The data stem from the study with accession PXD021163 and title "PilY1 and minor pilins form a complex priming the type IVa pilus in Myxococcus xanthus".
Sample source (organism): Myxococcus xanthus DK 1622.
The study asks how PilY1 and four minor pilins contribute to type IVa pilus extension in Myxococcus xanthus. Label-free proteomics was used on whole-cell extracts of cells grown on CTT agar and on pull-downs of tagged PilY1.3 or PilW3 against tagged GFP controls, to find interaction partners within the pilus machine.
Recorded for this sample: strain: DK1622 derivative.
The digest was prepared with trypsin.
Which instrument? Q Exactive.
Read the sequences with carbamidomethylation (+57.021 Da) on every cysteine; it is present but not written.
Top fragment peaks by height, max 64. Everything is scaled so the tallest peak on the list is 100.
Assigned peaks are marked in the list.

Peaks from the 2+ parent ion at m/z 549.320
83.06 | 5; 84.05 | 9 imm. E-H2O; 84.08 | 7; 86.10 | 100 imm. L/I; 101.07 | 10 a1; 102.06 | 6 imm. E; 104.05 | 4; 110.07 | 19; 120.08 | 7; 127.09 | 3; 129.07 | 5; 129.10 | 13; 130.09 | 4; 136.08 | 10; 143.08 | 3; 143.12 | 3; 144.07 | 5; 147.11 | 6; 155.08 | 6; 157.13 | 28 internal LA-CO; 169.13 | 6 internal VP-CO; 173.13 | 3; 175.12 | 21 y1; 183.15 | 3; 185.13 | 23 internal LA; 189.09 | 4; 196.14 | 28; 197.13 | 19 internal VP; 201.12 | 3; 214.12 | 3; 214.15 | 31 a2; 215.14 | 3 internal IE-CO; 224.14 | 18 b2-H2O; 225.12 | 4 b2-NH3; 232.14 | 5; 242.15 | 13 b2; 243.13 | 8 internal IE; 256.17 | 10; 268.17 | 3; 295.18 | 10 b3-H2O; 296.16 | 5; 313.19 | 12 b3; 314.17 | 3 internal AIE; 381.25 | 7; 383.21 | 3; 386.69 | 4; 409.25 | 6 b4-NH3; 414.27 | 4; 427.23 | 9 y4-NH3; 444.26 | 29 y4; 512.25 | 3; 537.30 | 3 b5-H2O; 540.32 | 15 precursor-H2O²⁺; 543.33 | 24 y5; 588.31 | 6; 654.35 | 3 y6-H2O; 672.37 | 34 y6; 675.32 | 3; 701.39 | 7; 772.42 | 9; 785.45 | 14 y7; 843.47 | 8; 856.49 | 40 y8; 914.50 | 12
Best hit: QLAIEVPTAR
Match probability: 99%
Elemental formula: C48H84N14O15
Explained intensity: 68%
Residues the ladder does not order: Q1-L2, P7-A9